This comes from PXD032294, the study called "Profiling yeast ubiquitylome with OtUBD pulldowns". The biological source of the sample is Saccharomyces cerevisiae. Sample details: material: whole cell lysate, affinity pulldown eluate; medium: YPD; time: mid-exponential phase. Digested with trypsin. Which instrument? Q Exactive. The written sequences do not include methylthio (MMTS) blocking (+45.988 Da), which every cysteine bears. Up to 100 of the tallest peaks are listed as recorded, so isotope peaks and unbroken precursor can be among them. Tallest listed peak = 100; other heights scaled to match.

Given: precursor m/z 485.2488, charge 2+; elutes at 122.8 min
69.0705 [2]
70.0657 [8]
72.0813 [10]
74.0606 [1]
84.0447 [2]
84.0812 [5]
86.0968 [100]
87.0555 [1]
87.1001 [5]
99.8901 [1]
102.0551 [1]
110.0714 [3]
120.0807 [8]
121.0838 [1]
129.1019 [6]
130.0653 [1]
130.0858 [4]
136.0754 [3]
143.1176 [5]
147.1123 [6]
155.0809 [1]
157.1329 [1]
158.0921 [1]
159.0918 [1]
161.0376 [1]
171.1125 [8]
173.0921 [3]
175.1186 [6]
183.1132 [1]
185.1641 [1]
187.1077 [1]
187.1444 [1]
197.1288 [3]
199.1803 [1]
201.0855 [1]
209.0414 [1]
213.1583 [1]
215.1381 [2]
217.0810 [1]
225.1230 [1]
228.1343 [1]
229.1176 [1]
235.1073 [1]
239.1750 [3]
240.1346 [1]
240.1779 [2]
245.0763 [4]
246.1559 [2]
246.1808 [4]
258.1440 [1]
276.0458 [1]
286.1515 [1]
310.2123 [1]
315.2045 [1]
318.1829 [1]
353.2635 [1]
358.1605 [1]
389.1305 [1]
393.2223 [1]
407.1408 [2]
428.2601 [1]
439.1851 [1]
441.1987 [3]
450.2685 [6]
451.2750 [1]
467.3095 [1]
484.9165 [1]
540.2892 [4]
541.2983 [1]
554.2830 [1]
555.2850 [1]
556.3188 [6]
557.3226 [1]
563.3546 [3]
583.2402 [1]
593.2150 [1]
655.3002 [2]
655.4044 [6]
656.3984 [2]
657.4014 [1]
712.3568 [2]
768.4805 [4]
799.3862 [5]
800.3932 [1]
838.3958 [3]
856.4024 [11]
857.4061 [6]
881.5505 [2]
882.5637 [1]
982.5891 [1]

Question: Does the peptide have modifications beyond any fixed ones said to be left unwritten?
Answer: None to report.

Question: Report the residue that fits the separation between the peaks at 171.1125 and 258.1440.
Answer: The peaks are 87.0315 apart, matching serine (S) with residue mass 87.0320.

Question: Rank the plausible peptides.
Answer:
* LGSCLGFVK [99%]

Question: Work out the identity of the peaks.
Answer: 72.0813: immonium V, 84.0812: immonium K-NH3, 86.0968: immonium L/I, 87.1001: immonium L/I M+1, 120.0807: immonium F, 121.0838: immonium F M+1, 129.1019: y1-H2O+, 130.0858: y1-NH3+, 143.1176: a2+, 147.1123: y1+, 171.1125: b2+, 240.1346: b3-H2O+, 246.1808: y2+, 258.1440: b3+, 318.1829: internal LGF, 389.1305: b4-H2O+, 407.1408: b4+, 450.2685: y4+, 451.2750: y4+ M+1, 563.3546: y5+, 712.3568: y6+, 799.3862: y7+, 800.3932: y7+ M+1, 838.3958: y8-H2O+, 856.4024: y8+, 857.4061: y8+ M+1

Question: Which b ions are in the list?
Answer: b2, b3 and b4.

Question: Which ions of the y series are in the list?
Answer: y1, y2, y4, y5, y6, y7 and y8.